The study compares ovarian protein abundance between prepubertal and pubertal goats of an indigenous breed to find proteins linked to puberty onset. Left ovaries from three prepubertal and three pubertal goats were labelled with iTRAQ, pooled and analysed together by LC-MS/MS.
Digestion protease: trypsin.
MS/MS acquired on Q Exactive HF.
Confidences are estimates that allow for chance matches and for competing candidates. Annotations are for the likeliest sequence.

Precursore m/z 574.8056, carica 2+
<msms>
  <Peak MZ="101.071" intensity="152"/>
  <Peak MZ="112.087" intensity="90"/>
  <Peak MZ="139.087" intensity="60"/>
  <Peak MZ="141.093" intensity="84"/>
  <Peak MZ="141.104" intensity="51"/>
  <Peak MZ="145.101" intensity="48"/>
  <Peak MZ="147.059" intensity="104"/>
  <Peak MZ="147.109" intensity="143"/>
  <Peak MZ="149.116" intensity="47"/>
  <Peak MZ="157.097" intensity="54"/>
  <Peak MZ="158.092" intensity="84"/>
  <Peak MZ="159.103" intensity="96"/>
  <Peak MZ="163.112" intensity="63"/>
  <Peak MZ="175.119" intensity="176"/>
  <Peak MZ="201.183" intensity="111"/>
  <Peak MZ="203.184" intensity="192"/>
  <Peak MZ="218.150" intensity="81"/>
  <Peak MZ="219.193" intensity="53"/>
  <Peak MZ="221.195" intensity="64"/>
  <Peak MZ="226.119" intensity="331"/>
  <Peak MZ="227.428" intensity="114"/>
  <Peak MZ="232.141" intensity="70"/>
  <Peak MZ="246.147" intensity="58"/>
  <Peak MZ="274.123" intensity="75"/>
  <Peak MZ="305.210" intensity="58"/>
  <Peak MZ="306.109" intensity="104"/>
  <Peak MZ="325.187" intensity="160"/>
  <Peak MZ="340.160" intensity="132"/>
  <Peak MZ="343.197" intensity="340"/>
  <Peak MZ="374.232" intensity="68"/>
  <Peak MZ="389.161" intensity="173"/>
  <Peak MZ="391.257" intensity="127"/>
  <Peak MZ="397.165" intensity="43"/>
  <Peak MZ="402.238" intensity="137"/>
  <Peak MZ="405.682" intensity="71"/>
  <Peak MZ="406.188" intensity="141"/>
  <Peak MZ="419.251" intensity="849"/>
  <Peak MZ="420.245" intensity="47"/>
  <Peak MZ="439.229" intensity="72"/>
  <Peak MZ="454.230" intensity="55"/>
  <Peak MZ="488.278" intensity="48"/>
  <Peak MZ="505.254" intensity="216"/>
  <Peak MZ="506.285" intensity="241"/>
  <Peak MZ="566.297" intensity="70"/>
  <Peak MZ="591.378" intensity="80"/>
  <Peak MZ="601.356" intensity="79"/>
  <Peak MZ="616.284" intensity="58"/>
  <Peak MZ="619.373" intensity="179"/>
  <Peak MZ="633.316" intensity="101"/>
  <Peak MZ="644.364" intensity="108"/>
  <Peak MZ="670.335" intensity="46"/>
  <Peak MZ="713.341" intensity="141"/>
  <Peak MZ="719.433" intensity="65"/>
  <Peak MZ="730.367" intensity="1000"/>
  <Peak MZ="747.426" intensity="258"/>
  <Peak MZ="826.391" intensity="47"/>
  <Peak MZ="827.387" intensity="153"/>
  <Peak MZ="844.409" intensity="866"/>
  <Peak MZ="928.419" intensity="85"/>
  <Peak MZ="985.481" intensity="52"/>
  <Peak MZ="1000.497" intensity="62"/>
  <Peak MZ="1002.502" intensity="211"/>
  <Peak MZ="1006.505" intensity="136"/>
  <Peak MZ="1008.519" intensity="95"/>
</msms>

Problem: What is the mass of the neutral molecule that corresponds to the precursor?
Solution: Result 1147.597 Da; calc: (m/z − 1.00728) × 2.

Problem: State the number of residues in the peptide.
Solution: Number of residues: 7.

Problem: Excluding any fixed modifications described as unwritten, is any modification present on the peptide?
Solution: Yes, the peptide is modified: an iTRAQ 8-plex tag on the N-terminus and propionamide on C5.

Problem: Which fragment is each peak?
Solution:
y1+	175.119
y2+	232.141
y3+	406.188
y4+	505.254
y5+	633.316
y6+	730.367
b1+	419.251
b3+	644.364
y1-NH3+	158.092
y3-NH3+	389.161
y5-NH3+	616.284
y6-NH3+	713.341
a1+	391.257
precursor-NH3++	566.297
int(PQV)	325.187
Imm-Q	101.071
Imm-R-NH3	112.087
tag ion	305.210

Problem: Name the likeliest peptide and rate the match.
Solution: {"[iTRAQ8plex]-NPQVC[Propionamide]GR": "high"}

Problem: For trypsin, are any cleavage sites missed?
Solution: The peptide contains none.

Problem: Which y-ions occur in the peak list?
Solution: y1, y2, y3, y4, y5 and y6.

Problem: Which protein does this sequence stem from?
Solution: Latent-transforming growth factor beta-binding protein 4 (A0A8C2SCC0), residues 554 to 560; number of other genes with the same peptide: 2.

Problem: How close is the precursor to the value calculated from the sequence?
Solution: Theoretical m/z 574.8110; mass error -9.4 ppm.